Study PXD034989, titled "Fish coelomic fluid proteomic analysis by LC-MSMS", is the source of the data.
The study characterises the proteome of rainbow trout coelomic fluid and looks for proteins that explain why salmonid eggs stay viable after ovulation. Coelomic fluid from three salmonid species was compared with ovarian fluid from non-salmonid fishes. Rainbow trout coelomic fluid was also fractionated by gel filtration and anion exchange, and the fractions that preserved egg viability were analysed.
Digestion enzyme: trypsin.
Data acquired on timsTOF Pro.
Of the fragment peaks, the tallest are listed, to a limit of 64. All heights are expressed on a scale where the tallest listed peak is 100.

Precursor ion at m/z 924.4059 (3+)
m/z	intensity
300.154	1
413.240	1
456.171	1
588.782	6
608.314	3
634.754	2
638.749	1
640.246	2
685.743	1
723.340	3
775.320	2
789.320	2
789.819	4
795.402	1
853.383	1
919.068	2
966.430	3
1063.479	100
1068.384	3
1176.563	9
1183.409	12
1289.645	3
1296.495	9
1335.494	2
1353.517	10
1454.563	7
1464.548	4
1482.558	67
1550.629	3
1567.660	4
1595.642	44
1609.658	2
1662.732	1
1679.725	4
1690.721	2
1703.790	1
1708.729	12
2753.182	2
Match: NDQDHDEDVDLGELLPNEDGTFQR
Est. probability: 90%
Other possibilities: none
Modified residues: none
Monoisotopic mass: 2770.1954 Da
Error: +0.2 ppm
Matched intensity: 91%
Backbone bonds with an ion: 10 of 23
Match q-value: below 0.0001
Order not shown by the fragments: N1-V9, N17-E18, G20-R24
Interpreted peaks:
* 608.31 = y5
* 723.34 = y6 +D
* 966.43 = y8 +NE
* 1063.48 = y9 +P
* 1176.56 = y10 +L
* 588.78 = y10 2+
* 1289.65 = y11 +L
* 1068.38 = b9
* 1183.41 = b10 +D
* 1296.50 = b11 +L
* 1353.52 = b12 +G
* 1482.56 = b13 +E
* 1595.64 = b14 +L
* 1708.73 = b15 +L
* 1335.49 = b12-H2O
* 1464.55 = b13-H2O
* 789.32 = b14-H2O 2+
* 1690.72 = b15-H2O
* 1454.56 = a13
* 300.15 = int. LGE
* 413.24 = int. LGEL
* 456.17 = int. PNED
* 789.82 = b14-H2O 2+ iso1